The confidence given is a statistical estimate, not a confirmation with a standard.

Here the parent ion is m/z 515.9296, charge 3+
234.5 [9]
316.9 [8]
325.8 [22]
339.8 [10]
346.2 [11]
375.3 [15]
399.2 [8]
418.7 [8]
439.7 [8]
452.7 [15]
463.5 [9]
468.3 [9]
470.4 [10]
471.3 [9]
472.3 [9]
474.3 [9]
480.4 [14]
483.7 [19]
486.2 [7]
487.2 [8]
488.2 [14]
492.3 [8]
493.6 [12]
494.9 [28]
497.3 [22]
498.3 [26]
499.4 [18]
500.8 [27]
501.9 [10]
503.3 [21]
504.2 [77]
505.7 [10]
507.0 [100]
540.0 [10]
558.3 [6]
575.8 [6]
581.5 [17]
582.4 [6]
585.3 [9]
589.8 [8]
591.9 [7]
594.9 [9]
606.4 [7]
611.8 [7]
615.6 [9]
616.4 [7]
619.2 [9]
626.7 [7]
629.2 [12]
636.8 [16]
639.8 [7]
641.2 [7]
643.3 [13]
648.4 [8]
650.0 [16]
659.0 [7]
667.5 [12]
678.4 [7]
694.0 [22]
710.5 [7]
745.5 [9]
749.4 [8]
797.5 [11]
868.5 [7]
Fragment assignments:
480.4,y4
581.5,y5 +T
710.5,y6 +E
797.5,y7 +S
399.2,y7 2+
868.5,y8 +A
540.0,y10 2+ +PL
636.8,y11 2+ +H[Carbamidomethyl]
468.3,b3 +C[Carbamidomethyl]LH[Carbamidomethyl]
678.4,b5 +PL
339.8,b5 2+
749.4,b6 +A
375.3,b6 2+
483.7,b8 2+ +SE
582.4,y5 13C
Sequence: C[Carbamidomethyl]LH[Carbamidomethyl]PLASETFVSK [good]; else [Carbamidomethyl]-C[Carbamidomethyl]LHPLASETFVSK [speculative]
The doubt is over which residue is modified.
Modified residues: carbamidomethylation on C1 and carbamidomethylation on H3
Elemental formula: C68H108N18O21S
Precursor error: +0.8 ppm
Cleavages seen: 7 of 12
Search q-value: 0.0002
Taxon: Mus musculus
Order not fixed by the main ion series: C1-L2, P4-L5, F10-K13

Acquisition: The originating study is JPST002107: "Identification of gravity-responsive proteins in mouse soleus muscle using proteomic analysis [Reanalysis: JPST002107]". The sample analysed here came from Mus musculus. Proteomic study of mouse soleus muscle under altered gravity (spaceflight, hypergravity and hindlimb unloading) to find gravity-responsive proteins linked to muscle and bone loss. Muscles from male C57BL/6J mice were analysed against matched controls, and soluble and insoluble protein fractions appear to have been measured separately. The sample: strain: C57BL/6J; material: soleus muscle; treatment: hypergravity. Protein cleavage by trypsin. Instrument: LTQ Orbitrap Elite. Fragment tolerance: 0.5 m/z.